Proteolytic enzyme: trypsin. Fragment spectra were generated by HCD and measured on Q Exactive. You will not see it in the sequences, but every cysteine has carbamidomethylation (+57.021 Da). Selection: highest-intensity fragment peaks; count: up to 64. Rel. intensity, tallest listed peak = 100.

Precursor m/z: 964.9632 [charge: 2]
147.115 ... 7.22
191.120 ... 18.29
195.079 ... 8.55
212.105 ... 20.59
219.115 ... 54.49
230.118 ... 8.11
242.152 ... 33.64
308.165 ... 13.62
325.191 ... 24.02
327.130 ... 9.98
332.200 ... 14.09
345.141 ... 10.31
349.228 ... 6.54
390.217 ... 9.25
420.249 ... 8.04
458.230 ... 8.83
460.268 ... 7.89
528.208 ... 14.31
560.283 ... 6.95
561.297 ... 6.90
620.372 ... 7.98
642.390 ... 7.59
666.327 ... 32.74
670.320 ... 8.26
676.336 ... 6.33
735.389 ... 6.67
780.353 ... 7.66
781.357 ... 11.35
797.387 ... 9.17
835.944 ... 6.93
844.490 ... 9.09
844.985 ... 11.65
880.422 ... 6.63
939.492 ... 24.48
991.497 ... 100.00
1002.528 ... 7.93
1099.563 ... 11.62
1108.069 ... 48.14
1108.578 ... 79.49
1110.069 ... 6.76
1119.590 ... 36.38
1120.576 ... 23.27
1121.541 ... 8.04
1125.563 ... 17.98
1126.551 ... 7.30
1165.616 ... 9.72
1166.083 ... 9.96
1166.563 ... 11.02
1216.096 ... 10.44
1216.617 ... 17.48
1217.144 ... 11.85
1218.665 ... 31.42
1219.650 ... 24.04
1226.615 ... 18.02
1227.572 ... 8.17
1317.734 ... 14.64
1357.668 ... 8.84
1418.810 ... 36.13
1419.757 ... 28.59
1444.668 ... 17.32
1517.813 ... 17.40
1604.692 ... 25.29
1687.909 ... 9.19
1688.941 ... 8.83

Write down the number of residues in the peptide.
Its length is 17 residues.

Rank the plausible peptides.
{"NPICSMTWGFDSISSVK": "almost certain, 99%"}

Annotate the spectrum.
147.12	y1
195.08	b2-NH3
212.11	b2
308.17	b3-NH3
325.19	b3
420.25	y4
620.37	y6
670.32	y12-H2O++
735.39	y7
939.49	y9
1125.56	y10
1226.62	y11
1357.67	y12
1444.67	y13
1604.69	y14

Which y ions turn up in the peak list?
y1, y4, y6, y7, y9, y10, y11, y12, y13 and y14.

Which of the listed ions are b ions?
b2 and b3.